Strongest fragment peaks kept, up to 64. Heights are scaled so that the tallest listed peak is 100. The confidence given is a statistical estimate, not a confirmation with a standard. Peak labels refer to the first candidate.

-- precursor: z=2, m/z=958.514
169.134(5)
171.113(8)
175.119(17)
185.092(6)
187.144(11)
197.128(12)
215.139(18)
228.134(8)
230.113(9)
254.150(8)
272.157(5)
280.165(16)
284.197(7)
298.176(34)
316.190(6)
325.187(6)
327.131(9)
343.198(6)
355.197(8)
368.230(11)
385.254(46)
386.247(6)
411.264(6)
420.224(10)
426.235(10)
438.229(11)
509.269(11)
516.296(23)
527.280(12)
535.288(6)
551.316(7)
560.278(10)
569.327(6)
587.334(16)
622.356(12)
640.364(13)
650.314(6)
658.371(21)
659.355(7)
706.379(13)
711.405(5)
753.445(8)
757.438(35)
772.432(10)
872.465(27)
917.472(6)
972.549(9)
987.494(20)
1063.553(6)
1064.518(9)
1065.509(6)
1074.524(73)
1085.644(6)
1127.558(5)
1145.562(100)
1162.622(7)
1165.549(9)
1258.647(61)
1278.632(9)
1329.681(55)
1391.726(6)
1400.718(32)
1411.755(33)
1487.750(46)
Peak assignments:
| m/z | ion |
|---|---|
| 175.119 | y1 |
| 385.254 | y3 |
| 1074.524 | y10 |
| 1145.562 | y11 |
| 1258.647 | y12 |
| 1329.681 | y13 |
| 1400.718 | y14 |
| 1487.750 | y15 |
| 215.139 | b2 |
| 316.190 | b3 |
| 516.296 | b5 |
| 587.334 | b6 |
| 658.371 | b7 |
| 368.230 | y3-NH3 |
| 1127.558 | y11-H2O |
| 197.128 | b2-H2O |
| 298.176 | b3-H2O |
| 411.264 | b4-H2O |
| 569.327 | b6-H2O |
| 640.364 | b7-H2O |
| 753.445 | b8-H2O |
| 187.144 | a2 |
| 171.113 | internal AV |
| 230.113 | internal SAA |
| 343.198 | internal LSAA |
Best hit: LTTLSAALAGDAVAEM[+15.9949]PIR
Conf.: high, 99%
Mods: oxidation on M16
Formula: C82H142N22O28S
Intensity explained: 62%
Cleavages seen: 10 of 18
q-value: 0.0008
Measured neutral mass: 1915.013 Da

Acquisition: enzyme=trypsin. Acquired on Q Exactive.